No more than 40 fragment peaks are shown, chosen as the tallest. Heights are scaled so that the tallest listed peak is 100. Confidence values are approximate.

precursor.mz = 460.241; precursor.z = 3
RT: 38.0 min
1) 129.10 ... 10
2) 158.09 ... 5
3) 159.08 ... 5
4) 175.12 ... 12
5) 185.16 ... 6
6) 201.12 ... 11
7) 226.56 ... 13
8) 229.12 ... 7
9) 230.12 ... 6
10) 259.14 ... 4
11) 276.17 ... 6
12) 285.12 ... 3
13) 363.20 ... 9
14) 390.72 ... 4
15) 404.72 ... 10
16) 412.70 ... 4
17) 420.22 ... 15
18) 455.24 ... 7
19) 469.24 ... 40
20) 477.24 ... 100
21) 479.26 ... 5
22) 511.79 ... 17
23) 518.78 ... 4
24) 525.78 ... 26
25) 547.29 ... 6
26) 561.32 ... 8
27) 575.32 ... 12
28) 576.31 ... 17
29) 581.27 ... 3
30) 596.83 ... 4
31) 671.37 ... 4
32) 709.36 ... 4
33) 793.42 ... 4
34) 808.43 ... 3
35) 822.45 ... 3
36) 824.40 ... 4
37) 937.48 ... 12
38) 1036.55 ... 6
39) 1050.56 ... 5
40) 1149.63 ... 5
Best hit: DAVGDRLYLSNR
Confidence: probable, 90%
Other contenders: none
Modified residues: none
Theoretical neutral mass: 1377.7001 Da
Matched intensity: 11%
Bond coverage: 4 of 11
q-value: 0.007
Stretches of unproven order: D1-A2, D5-N11
Fragment annotation: 175.12 y1 | 1036.55 y8 | 518.78 y8++ | 547.29 y9++ | 596.83 y10++ | 158.09 y1-NH3 | 709.36 b7-H2O | 159.08 a2

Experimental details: The sample originates from Fomitopsis pinicola. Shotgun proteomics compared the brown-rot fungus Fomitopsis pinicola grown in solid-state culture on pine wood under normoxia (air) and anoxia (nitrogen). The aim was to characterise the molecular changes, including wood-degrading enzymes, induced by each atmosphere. Protein digestion was performed with trypsin. Data acquired on Orbitrap Exploris 480.